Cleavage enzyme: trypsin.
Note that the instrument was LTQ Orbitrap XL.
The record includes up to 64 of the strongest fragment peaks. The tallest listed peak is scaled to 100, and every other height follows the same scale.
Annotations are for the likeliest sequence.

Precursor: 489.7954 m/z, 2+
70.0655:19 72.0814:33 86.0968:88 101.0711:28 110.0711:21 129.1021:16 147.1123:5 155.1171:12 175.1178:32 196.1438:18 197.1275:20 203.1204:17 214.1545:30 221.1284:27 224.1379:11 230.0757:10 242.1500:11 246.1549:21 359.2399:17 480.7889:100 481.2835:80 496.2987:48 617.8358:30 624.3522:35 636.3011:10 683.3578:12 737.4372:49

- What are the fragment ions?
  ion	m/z
y_1 +R	175.1178
y_2 +A	246.1549
y_3 +I	359.2399
y_4 +H	496.2987
y_5 +Q	624.3522
y_6 +L	737.4372
b_2 +QL	242.1500
b_2-H2O	224.1379
a_1	101.0711
a_2	214.1545
parent-H2O++	480.7889
parent-NH3++	481.2835
immonium L/I	86.0968
immonium H	110.0711

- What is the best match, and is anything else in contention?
  QLLQHIAR (confident)

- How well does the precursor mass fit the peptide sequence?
  The calculated m/z comes out at 489.7958, for an error of -0.8 ppm.

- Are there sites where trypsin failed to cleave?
  Count: 0.

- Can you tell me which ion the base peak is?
  Identity of m/z 480.7889: parent-H2O++ - the whole peptide after loss of water.

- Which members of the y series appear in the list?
  y1, y2, y3, y4, y5 and y6.